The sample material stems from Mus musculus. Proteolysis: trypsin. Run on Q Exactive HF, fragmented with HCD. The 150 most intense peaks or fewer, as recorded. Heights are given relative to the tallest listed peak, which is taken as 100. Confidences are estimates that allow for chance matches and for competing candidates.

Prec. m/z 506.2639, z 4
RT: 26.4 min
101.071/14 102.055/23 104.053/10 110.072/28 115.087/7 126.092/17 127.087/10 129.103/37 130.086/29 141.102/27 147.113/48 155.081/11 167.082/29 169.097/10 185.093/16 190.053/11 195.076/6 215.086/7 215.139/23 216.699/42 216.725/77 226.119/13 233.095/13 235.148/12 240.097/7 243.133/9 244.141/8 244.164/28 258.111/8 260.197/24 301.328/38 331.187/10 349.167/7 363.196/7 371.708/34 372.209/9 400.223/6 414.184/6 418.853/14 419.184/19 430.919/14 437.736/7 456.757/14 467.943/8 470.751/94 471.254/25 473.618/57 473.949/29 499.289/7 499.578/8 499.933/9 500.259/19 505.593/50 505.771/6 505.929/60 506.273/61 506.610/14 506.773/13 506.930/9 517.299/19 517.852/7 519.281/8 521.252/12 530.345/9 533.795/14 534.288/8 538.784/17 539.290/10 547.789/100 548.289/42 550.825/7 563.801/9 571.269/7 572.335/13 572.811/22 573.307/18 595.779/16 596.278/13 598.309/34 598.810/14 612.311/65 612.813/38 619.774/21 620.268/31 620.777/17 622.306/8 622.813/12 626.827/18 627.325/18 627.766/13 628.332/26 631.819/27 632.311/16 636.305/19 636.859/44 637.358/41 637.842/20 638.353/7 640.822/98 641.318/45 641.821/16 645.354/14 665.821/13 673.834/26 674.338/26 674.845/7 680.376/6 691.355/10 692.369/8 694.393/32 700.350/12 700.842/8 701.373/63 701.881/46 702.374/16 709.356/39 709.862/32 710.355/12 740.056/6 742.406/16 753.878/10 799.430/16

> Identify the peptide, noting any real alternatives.
SRGPVGRTEPGEGPQQEIK, confident

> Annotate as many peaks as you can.
imm(Q) at 101.071; imm(E) at 102.055; y1-H2O at 129.103; y1-NH3 at 130.086; y1 at 147.113; b2 at 244.141; y2 at 260.197; y6-NH3^2+ at 363.196; y6^2+ at 371.708; y6^2+ isotope at 372.209; y7^2+ at 400.223; b9^2+ at 470.751; b9^2+ isotope at 471.254; y4-H2O at 499.289; y4 at 517.299; b10^2+ at 519.281; b11-H2O^2+ at 538.784; b11-H2O^2+ isotope at 539.290; b11^2+ at 547.789; b11^2+ isotope at 548.289; b12^2+ at 612.311; b12^2+ isotope at 612.813; y5-NH3 at 628.332; b13-H2O^2+ at 631.819; b13-NH3^2+ at 632.311; b13^2+ at 640.822; b13^2+ isotope at 641.318; b13^2+ 2nd isotope at 641.821; y5 at 645.354; y6 at 742.406; y7 at 799.430